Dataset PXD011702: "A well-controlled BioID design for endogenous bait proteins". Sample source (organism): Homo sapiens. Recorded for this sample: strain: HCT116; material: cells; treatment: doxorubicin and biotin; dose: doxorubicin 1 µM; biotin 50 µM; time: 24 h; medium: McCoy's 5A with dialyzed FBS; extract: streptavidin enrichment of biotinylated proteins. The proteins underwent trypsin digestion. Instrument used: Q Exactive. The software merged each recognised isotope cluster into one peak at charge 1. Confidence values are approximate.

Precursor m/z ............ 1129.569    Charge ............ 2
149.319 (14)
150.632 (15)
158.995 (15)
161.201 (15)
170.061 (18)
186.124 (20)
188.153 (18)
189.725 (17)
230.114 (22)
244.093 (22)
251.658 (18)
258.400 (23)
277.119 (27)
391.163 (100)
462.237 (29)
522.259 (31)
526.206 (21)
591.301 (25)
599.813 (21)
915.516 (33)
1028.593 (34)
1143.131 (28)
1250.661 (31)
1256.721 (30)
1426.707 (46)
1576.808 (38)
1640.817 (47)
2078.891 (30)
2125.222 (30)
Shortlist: {"FENVQTLTDAIYDIILDM[Oxidation]K": 0.90}
Modified residues: oxidation on M18; Formula: C101H160N22O34S; Calculated mass: 2257.1188 Da; Intensity explained: 31%; Bonds covered: 5 of 18; From protein: Phosphatidylinositide phosphatase SAC2 (INPP5F, Q9Y2H2); Location: 419-437; Observed mass: 2257.123 Da
Marked peaks: 277.119 (b2) | 391.163 (b3) | 522.259 (y4) | 1426.707 (y12) | 1640.817 (y14)